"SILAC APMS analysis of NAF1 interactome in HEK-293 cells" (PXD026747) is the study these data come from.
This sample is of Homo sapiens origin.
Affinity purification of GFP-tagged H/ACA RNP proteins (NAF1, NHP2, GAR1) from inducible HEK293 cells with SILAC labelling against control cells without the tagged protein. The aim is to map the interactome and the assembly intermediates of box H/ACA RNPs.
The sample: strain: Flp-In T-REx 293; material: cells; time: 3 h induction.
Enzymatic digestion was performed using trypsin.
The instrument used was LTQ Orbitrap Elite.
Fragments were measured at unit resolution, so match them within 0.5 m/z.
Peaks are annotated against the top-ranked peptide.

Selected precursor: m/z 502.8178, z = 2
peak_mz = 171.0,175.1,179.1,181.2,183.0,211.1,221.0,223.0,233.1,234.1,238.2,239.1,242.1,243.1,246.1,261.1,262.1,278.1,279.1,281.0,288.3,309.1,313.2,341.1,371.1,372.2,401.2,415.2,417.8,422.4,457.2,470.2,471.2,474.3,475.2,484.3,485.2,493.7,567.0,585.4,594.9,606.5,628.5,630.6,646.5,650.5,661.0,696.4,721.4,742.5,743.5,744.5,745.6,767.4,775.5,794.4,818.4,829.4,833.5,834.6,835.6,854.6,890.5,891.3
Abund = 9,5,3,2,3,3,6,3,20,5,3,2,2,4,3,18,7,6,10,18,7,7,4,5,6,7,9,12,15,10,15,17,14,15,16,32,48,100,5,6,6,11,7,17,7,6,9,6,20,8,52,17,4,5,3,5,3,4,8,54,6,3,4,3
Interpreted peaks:
238.2  y2
309.1  y3
422.4  y4
606.5  y6
721.4  y7
834.6  y8
417.8  y8(2+)
171.0  b2
470.2  b5
696.4  b7
767.4  b8
854.6  b9
371.1  a4
493.7  p-H2O(2+)
835.6  y8 13C
Possible sequences: {"AVLDALLASK(+4)": "very strong"}
Mods: a SILAC label on K10
Formula: C45H77[2H]4N11O14
Theoretical neutral mass: 1003.6216 Da
Backbone bonds with an ion: 8 of 9
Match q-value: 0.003
Taxon: Homo sapiens
Precursor neutral mass: 1003.621 Da
Stretches of unproven order: A1-V2